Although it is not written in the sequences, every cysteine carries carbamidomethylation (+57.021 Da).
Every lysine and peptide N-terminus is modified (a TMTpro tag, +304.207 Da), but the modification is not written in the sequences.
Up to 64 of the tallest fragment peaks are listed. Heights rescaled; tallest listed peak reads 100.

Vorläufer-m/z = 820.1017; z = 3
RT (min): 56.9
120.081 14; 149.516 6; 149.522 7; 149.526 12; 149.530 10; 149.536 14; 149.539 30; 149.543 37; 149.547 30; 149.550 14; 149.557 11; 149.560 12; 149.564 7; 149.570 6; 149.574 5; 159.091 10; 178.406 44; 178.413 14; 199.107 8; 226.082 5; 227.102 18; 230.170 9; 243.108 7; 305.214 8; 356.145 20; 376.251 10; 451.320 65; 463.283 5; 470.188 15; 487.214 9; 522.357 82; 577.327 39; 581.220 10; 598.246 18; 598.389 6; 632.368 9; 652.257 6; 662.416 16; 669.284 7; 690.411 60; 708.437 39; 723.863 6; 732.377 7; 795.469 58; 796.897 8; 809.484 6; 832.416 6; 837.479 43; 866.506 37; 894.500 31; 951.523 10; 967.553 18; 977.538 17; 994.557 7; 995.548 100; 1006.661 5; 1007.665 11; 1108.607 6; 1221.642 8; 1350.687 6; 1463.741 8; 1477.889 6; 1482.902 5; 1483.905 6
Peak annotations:
451.320 → y1
522.357 → y2
708.437 → y3
795.469 → y4
866.506 → y5
994.557 → y6
1108.607 → y7
1463.741 → y10
732.377 → y10(2+)
376.251 → b1
463.283 → b2
577.327 → b3
690.411 → b4
837.479 → b5
894.500 → b6
995.548 → b7
1221.642 → b9
1350.687 → b10
723.863 → y10-17(2+)
977.538 → b7-18
662.416 → a4
809.484 → a5
967.553 → a7
199.107 → internal TP
227.102 → internal PE
243.108 → internal NQ
356.145 → internal PEE
470.188 → internal PEEN
598.246 → internal PEENQ
669.284 → internal PEENQA
120.081 → imm(F)
159.091 → imm(W)
305.214 → intact tag
Candidates, best first: {"ASNIFGTPEENQASWAK": "secure"}
Share of listed intensity explained: 68%; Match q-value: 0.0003; Residues whose order the peaks leave open: P8-E9

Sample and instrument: Species sampled: Homo sapiens. The sample: strain: HCT116; material: cell lysate; extract: soluble fraction after 48-58 °C heat gradient; multiplexed treatments: water control, O-acetyl-ADP-ribose, ADP-ribose, nicotinamide, NAD, AMP (1 mM each). Digest: trypsin. Instrument: Orbitrap Fusion Lumos; fragmentation: HCD.